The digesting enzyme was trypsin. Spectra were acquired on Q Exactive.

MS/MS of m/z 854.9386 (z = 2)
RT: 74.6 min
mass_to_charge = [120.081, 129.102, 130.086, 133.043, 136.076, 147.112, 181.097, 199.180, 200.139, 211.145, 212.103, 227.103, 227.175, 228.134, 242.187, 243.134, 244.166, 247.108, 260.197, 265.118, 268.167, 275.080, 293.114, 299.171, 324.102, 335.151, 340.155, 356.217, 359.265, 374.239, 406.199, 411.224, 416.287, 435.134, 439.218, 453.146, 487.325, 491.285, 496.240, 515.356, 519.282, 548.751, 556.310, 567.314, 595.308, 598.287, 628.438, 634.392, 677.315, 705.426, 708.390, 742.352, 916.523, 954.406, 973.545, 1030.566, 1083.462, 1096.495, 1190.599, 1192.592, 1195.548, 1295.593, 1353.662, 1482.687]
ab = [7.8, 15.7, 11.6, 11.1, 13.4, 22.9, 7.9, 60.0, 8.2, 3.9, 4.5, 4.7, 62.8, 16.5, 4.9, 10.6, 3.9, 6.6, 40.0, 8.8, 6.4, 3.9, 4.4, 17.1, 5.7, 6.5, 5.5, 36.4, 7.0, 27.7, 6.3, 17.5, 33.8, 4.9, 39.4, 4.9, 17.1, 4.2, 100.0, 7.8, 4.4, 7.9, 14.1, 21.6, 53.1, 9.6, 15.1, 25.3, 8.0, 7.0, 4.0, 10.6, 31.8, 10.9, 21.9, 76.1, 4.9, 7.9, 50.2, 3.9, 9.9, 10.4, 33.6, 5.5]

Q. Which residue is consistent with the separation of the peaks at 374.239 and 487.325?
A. Spacing 113.086 -> leucine or isoleucine (L/I), residue mass 113.084.

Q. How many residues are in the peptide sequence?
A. 15 residues.

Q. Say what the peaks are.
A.
- 147.112: y1 +K
- 260.197: y2 +I
- 374.239: y3 +N
- 487.325: y4 +I
- 634.392: y5 +F
- 705.426: y6 +A
- 916.523: y8 +PN
- 973.545: y9 +G
- 1030.566: y10 +G
- 1190.599: y11 +C[Carbamidomethyl]
- 1353.662: y12 +Y
- 227.175: b2 +LL
- 356.217: b3 +E
- 519.282: b4 +Y
- 129.102: y1-H2O
- 130.086: y1-NH3
- 242.187: y2-H2O
- 199.180: a2
- 491.285: a4
- 200.139: int(IN-CO)
- 212.103: int(PN)
- 228.134: int(IN)
- 243.134: int(LE)
- 265.118: int(EY-CO)
- 275.080: int(C[Carbamidomethyl]GG)
- 293.114: int(EY)
- 324.102: int(YC[Carbamidomethyl])
- 406.199: int(LEY)
- 435.134: int(EYC[Carbamidomethyl]-H2O)
- 453.146: int(EYC[Carbamidomethyl])
- 120.081: Imm-F
- 133.043: Imm-C(cam)
- 136.076: Imm-Y

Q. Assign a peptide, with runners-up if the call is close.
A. {"LLEYC[Carbamidomethyl]GGPNAFINIK": "almost certain, 99%"}

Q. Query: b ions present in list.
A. b2, b3 and b4.